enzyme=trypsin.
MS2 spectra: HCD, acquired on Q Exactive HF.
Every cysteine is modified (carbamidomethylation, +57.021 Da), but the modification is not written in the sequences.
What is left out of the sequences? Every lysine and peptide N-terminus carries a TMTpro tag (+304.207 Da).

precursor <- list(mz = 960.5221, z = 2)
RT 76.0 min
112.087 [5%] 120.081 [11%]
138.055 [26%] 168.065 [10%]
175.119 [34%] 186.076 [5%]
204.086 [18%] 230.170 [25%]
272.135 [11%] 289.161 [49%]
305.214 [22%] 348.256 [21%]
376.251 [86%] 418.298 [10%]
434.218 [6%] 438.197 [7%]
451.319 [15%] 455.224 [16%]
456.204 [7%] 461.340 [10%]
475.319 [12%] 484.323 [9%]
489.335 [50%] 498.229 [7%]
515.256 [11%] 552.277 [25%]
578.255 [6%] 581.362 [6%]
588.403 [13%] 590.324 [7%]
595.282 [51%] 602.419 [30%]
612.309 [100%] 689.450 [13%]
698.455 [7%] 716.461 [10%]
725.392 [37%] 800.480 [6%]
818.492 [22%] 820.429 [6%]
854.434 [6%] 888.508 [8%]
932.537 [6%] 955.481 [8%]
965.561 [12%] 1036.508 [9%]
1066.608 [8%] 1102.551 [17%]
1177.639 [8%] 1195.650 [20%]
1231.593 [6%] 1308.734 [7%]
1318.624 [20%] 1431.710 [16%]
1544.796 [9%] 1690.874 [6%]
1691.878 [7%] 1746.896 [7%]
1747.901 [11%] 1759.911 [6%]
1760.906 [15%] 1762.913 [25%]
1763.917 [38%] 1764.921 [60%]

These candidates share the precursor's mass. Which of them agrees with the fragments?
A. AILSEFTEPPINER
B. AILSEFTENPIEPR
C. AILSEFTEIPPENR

Choice C (AILSEFTEIPPENR). b and y ions with a match: 17 for A, 17 for B and 21 for C.

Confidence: 0.99
Assignments: 175.12 = y1 | 289.16 = y2 | 515.26 = y4 | 612.31 = y5 | 725.39 = y6 | 854.43 = y7 | 955.48 = y8 | 1102.55 = y9 | 1231.59 = y10 | 1318.62 = y11 | 1431.71 = y12 | 1544.80 = y13 | 376.25 = b1 | 489.34 = b2 | 602.42 = b3 | 689.45 = b4 | 818.49 = b5 | 965.56 = b6 | 1066.61 = b7 | 1195.65 = b8 | 1308.73 = b9 | 272.14 = y2-17 | 498.23 = y4-17 | 595.28 = y5-17 | 800.48 = b5-18 | 1177.64 = b8-18 | 348.26 = a1 | 461.34 = a2 | 438.20 = internal-PPEN | 112.09 = immonium R-17 | 120.08 = immonium F | 305.21 = intact tag